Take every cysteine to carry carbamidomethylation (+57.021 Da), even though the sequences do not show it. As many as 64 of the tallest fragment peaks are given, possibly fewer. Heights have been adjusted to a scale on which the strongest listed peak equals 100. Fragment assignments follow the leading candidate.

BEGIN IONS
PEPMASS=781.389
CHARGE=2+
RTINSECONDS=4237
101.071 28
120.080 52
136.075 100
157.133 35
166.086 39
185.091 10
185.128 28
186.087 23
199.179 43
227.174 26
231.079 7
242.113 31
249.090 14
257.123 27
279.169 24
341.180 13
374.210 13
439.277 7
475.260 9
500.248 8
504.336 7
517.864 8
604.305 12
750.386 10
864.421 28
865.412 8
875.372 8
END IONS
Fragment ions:
* 136.075 = imm. Y
* 120.080 = imm. F
* 199.179 = a2
* 166.086 = y1
* 157.133 = int AL-28
* 864.421 = b7
* 101.071 = imm. Q
* 185.128 = int AL
* 257.123 = int GQA
* 227.174 = b2
* 279.169 = y2
* 186.087 = int GQ
* 249.090 = int M[+15.9949]T
* 374.210 = b3
* 750.386 = b6
* 475.260 = b4
* 231.079 = int M[+15.9949]T-18
Ranking:
* LIM[+15.9949]TFQNYGQALF [0.99]
Molecular formula: C73H108N16O20S | Bond coverage: 7 of 12 | Protein: Extracellular serine/threonine protein kinase FAM20C (FAM20C, Q8IXL6) | Protein positions: 272-284 | Species: Homo sapiens | Precursor neutral mass: 1560.763 Da | Termini: one end was not made by the enzyme | Residues the ladder does not order: F5-Q6, Y8-A11

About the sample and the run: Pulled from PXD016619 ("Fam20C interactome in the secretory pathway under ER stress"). Taxonomy: Homo sapiens. Sample details: strain: HepG2; material: cells; genotype: FLAG-tagged Fam20C overexpression; extract: anti-FLAG immunoprecipitation, in-gel digest. enzyme=trypsin. Spectra were recorded on Q Exactive using HCD fragmentation.